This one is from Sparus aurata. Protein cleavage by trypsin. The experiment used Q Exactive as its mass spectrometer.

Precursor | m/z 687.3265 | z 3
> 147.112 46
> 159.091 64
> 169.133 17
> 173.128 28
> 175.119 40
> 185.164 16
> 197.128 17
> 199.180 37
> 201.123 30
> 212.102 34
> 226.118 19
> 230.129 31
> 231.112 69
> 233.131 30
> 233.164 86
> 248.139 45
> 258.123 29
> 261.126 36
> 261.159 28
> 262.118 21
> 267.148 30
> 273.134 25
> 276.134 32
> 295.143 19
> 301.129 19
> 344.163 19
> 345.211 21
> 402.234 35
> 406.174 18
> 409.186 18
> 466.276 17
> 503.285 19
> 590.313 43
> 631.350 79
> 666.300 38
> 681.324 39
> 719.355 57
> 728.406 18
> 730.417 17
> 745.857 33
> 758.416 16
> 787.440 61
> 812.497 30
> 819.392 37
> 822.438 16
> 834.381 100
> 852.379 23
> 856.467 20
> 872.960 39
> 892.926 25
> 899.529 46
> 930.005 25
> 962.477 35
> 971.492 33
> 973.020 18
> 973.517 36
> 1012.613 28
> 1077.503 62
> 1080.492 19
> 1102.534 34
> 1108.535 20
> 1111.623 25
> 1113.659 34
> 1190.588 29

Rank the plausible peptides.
{"QFFFNWLDKDESTGPTK": 0.99}

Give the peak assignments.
[(147.112, "y1"), (345.211, "y3"), (402.234, "y4"), (503.285, "y5"), (590.313, "y6"), (719.355, "y7"), (834.381, "y8"), (962.477, "y9"), (1077.503, "y10"), (1190.588, "y11"), (745.857, "y13++"), (819.392, "y14++"), (892.926, "y15++"), (276.134, "b2"), (258.123, "b2-H2O"), (406.174, "b3-NH3"), (666.300, "b5-H2O"), (852.379, "b6-H2O"), (1080.492, "b8-H2O"), (248.139, "a2"), (681.324, "precursor-H2O+++"), (262.118, "int. FN"), (267.148, "int. FF-CO"), (273.134, "int. NW-CO"), (295.143, "int. FF"), (301.129, "int. NW"), (409.186, "int. FFN"), (159.091, "immonium W")]

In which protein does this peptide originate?
Scinderin like a (scinla, A0A671V506), residues 334 to 350.

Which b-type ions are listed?
b2.

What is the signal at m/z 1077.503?
That's y10 at m/z 1077.503, in other words the last 10 residues (DKDESTGPTK), charge 1+.

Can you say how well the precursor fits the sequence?
Calculated m/z 687.3302 implies an error of -5.4 ppm.